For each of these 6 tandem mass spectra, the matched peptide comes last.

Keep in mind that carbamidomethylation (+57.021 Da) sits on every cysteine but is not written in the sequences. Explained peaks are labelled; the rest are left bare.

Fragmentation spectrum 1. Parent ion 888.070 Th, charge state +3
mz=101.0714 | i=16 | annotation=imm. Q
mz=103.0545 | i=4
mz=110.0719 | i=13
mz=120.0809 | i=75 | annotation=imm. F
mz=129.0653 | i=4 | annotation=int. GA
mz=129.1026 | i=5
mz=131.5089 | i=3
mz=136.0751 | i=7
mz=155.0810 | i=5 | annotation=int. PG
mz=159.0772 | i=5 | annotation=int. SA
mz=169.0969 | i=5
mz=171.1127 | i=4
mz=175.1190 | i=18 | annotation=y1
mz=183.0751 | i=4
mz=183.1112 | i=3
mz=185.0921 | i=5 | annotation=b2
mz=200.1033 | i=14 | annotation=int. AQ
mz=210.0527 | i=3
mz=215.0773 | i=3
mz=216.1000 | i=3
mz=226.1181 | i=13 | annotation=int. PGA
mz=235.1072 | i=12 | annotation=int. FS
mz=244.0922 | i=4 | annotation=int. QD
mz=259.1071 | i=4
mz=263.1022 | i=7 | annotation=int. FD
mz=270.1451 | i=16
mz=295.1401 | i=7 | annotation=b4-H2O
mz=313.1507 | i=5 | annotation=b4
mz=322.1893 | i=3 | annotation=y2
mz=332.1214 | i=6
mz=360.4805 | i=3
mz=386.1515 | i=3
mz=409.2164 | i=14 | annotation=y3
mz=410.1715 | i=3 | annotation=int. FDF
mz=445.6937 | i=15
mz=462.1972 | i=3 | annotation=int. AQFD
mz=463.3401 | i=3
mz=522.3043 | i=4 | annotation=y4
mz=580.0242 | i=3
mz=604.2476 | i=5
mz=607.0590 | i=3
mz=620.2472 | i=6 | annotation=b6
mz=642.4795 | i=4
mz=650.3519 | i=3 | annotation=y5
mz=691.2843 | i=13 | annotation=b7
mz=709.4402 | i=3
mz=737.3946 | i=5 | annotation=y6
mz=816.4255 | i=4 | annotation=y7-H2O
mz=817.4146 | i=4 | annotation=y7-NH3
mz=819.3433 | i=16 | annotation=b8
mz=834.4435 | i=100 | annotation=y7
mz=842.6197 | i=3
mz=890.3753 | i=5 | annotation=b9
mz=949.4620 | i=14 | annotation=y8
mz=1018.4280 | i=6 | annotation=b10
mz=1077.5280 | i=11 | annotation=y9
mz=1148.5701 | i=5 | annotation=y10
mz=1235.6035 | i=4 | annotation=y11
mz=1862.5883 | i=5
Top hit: SPGACFAQAQFDFSAQDPSQLSFR [0.99]
Source protein: GRB2-related adapter protein (GRAP, Q13588)
Order taken from the database: S1-P2, G3-A4, C5-F6, F11-F13

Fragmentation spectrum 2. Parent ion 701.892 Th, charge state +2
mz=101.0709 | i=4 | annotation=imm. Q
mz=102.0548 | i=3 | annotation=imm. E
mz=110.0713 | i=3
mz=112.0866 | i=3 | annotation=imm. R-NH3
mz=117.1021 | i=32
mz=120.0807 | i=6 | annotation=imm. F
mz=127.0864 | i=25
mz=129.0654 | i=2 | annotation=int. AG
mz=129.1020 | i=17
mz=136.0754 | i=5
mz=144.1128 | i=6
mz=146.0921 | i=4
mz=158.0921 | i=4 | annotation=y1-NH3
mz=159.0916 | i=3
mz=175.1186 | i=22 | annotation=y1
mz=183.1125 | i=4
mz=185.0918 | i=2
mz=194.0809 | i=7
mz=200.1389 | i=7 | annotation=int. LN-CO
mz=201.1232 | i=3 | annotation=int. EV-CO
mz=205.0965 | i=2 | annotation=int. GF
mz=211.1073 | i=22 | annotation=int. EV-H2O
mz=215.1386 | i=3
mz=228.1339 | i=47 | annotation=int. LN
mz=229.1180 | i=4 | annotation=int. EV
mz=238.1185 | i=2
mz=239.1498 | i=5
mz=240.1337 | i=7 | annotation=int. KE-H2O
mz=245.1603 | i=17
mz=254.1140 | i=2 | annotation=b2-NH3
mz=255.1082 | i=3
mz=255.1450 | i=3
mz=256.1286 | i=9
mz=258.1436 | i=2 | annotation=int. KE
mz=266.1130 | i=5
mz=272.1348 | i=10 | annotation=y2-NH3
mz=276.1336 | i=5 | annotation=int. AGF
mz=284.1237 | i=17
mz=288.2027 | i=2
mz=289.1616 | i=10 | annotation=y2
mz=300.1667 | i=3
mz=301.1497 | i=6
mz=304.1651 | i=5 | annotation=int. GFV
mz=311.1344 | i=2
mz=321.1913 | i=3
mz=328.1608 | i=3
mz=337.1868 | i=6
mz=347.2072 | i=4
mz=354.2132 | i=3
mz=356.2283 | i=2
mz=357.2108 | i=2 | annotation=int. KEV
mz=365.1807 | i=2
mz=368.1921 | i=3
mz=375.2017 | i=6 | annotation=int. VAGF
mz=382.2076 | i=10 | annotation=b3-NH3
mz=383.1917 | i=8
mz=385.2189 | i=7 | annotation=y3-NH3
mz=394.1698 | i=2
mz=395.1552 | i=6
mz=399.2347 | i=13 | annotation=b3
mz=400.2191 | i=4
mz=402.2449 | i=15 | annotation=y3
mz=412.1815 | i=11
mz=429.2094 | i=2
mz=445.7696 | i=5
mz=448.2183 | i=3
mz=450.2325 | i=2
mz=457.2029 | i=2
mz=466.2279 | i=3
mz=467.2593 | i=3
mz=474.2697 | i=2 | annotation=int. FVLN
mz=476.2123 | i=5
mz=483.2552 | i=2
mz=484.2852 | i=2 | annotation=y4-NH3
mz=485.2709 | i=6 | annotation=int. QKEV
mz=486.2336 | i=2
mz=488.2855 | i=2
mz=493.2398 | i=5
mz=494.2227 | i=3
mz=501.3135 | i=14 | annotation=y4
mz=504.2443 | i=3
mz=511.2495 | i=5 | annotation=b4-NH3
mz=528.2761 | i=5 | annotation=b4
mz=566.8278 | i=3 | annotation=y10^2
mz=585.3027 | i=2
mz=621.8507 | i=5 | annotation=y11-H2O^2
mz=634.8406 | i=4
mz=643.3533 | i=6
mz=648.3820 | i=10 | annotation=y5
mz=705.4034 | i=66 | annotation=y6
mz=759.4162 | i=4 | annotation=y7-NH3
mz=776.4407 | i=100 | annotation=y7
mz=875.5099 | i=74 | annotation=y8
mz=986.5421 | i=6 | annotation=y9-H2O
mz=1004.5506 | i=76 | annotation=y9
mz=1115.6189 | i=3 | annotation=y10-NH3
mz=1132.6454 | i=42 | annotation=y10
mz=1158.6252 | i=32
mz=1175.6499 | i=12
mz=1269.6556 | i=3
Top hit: [Carbamyl]-VQKEVAGFVLNR [0.98]
Source protein: Lambda-crystallin homolog (CRYL1, Q9Y2S2)
Order taken from the database: V1-Q2

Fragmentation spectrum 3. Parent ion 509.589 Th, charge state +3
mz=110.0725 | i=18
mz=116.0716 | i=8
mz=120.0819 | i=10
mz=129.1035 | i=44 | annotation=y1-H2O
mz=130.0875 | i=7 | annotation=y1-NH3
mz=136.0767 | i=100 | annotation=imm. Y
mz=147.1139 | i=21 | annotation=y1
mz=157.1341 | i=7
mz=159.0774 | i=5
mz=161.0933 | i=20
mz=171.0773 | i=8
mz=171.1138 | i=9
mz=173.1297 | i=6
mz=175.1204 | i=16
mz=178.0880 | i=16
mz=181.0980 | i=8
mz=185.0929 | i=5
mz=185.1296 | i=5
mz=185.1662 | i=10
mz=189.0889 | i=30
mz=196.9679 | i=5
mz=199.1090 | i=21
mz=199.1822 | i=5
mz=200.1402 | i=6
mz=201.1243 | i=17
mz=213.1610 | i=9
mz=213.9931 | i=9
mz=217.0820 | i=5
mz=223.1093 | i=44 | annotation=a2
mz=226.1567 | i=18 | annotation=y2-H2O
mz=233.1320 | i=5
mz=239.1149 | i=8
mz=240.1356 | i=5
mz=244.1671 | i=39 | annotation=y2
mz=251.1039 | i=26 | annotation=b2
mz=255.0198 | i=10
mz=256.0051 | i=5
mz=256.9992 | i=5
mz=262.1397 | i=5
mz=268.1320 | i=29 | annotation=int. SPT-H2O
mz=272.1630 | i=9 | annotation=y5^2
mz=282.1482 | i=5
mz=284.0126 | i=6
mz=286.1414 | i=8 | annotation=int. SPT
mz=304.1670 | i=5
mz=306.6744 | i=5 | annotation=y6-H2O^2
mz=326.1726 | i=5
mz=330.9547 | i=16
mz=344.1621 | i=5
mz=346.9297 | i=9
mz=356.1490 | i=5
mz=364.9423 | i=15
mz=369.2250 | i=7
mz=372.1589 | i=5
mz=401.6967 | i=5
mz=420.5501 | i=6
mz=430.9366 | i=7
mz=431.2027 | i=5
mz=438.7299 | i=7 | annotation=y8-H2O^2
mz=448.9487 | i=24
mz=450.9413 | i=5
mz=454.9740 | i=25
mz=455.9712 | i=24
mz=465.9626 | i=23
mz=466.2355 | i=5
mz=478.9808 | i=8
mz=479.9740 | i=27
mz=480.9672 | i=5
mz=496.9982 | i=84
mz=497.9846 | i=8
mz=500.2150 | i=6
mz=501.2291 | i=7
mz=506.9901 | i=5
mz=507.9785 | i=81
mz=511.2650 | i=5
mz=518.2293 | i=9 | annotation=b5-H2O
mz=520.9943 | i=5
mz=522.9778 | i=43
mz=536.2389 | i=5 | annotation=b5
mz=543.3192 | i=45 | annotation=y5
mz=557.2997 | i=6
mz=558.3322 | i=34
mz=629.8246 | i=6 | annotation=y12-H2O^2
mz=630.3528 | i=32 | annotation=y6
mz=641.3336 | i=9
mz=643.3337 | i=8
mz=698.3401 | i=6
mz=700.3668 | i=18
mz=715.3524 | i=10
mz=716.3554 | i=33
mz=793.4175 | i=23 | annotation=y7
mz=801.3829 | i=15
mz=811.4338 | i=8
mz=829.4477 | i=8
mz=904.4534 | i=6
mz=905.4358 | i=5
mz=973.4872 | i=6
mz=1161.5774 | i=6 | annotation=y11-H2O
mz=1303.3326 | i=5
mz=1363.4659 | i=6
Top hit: YSPTSPTYSPTTPK [0.99]
Source protein: DNA-directed RNA polymerase II subunit RPB1 (POLR2A, P24928)
Order taken from the database: Y1-S2, P3-S5, P6-T7, P10-T12

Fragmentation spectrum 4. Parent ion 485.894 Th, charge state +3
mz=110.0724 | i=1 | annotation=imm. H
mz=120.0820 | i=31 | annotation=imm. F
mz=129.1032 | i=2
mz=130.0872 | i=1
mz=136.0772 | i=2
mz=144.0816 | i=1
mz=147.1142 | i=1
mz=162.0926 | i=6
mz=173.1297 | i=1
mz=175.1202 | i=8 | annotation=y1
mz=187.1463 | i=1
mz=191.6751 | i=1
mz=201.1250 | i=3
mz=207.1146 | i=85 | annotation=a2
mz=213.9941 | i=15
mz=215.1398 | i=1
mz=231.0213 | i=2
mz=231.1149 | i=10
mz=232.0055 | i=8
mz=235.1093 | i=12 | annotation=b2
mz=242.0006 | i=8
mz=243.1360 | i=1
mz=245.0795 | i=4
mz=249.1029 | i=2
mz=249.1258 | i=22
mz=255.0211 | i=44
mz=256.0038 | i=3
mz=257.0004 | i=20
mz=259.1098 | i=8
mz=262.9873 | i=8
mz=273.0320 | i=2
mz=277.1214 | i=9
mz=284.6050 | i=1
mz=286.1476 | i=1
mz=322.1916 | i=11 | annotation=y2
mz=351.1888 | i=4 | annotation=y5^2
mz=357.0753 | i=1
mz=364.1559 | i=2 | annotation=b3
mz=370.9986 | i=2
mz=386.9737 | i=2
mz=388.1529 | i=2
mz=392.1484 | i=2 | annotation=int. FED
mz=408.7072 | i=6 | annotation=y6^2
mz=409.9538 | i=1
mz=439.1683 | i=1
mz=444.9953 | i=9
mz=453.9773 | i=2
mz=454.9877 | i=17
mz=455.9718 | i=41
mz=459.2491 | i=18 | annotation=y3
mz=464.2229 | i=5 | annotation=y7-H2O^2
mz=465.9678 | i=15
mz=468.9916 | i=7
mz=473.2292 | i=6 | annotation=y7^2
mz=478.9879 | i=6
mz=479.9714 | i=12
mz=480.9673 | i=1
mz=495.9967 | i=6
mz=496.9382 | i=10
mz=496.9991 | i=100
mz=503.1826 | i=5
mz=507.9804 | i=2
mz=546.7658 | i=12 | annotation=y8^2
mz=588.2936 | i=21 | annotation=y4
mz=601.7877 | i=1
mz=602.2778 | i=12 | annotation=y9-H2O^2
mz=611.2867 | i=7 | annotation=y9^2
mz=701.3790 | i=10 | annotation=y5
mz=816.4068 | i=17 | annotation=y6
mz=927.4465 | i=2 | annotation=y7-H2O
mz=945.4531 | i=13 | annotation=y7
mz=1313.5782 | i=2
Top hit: SFEFEDIQ[Deamidated]HFR [0.99]
Source protein: DENN domain-containing protein 2C (DENND2C, Q68D51)
Order taken from the database: S1-F2

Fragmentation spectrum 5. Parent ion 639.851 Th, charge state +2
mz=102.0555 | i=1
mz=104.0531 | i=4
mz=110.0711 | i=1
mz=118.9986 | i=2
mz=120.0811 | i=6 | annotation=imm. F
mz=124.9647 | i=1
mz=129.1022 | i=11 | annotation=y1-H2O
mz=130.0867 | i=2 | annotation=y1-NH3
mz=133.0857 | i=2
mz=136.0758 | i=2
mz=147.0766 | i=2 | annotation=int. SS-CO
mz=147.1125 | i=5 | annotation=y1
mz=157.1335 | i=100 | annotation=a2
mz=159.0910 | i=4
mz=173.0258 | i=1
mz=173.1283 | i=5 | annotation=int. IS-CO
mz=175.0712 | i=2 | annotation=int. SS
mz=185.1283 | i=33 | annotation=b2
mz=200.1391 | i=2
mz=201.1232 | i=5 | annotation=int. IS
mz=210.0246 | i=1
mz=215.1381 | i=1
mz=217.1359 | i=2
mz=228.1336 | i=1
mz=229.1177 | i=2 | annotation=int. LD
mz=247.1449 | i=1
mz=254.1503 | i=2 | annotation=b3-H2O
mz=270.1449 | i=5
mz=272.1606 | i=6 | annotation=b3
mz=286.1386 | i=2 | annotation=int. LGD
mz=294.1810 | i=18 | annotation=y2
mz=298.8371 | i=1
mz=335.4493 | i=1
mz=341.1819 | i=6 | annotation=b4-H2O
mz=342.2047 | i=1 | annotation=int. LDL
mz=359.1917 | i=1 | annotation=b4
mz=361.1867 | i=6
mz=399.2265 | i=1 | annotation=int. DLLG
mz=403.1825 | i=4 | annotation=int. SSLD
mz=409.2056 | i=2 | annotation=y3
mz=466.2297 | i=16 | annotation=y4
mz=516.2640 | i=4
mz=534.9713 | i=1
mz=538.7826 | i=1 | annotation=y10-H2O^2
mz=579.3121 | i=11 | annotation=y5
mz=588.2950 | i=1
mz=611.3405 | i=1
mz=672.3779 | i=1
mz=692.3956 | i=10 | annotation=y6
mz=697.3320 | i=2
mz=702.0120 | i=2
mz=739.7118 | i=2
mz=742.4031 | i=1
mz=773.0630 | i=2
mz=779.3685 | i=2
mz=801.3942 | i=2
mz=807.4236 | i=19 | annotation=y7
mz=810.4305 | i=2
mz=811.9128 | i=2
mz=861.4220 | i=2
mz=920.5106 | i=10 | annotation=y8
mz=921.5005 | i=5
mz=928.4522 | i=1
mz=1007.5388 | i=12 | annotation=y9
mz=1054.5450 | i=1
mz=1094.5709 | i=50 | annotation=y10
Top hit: AISSLDLLGDFK [0.99]
Source protein: Protein Shroom4 (SHROOM4, Q9ULL8)
Order taken from the database: A1-I2

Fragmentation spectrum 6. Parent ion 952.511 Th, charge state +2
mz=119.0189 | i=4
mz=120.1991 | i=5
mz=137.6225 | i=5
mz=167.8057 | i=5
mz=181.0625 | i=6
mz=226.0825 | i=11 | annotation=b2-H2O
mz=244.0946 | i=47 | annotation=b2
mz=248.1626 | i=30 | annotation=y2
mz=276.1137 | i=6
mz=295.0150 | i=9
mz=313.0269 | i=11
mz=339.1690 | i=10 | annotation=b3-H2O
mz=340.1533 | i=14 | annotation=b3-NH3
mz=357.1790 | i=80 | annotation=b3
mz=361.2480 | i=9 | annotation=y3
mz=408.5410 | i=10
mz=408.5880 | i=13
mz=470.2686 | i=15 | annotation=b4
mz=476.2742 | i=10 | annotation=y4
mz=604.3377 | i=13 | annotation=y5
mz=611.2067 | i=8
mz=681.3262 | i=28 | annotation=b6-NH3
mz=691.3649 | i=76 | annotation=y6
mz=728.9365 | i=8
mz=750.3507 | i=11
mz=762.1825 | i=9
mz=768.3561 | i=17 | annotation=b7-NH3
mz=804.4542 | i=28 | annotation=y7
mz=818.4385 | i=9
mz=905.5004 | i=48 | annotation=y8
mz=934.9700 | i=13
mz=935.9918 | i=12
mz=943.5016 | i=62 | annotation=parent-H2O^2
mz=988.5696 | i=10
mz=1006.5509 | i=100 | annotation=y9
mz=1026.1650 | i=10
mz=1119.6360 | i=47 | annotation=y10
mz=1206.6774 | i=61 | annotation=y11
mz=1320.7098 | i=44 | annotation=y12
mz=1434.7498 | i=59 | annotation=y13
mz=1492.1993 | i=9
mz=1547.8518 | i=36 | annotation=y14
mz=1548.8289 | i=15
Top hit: QDILNNSLTTLSQDITK [0.99]
Source protein: Inhibitor of nuclear factor kappa-B kinase-interacting protein (IKBIP, Q70UQ0)
Order taken from the database: Q1-D2, T16-K17

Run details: The sample was sourced from Homo sapiens. Proteolysis was carried out with trypsin. Ions fragmented via HCD.